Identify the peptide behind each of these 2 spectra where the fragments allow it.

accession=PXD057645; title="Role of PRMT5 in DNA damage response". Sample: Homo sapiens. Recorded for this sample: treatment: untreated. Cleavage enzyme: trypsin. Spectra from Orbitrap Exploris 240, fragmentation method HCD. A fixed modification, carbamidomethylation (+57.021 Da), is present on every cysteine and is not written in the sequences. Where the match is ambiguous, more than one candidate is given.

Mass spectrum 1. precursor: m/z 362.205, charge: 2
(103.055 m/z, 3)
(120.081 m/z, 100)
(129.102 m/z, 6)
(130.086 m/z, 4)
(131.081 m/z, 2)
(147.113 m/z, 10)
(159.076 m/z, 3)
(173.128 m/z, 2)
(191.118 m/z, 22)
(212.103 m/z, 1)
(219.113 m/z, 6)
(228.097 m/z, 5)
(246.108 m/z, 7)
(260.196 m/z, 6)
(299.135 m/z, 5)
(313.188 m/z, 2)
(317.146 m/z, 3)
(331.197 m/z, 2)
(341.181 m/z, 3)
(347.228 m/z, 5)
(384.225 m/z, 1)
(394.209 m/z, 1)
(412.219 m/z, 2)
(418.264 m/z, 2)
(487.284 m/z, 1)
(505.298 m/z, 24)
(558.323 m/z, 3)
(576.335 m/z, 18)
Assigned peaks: immonium F 120.081; y1-18 129.102; y1-17 130.086; int AS-28 131.081; y1 147.113; int AS 159.076; a2 191.118; b2 219.113; int SAS-18 228.097; int SAS 246.108; y2 260.196; int ASAS 317.146; y3 347.228; y4 418.264; y5-18 487.284; y5 505.298; y6-18 558.323; y6 576.335
Proposed peptide: FASASIK (confidence 95%)
Explained intensity: 91%; Neutral mass: 722.395 Da

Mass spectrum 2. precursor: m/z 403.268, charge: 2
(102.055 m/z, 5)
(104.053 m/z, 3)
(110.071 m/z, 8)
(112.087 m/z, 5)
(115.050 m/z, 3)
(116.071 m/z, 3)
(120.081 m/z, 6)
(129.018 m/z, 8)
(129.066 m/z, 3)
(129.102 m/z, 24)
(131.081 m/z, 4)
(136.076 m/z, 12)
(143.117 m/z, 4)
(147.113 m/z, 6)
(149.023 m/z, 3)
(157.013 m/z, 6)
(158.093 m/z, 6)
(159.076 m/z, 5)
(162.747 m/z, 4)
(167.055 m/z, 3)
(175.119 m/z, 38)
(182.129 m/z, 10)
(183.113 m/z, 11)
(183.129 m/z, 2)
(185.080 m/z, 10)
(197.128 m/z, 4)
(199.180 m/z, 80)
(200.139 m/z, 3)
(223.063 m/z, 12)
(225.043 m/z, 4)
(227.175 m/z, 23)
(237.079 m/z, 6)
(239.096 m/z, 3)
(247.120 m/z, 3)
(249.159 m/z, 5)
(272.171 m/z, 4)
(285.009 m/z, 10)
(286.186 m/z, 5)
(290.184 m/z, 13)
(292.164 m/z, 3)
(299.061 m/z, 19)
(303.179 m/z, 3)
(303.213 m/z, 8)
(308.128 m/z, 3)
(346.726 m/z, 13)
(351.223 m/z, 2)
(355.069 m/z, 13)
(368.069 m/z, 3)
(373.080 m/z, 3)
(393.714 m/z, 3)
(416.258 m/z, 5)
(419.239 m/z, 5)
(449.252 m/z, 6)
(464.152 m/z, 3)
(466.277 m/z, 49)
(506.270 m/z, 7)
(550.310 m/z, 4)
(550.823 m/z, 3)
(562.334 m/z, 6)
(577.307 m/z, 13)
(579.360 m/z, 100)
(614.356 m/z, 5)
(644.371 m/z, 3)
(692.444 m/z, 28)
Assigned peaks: none
Proposed peptide: unknown
Neutral mass: 804.521 Da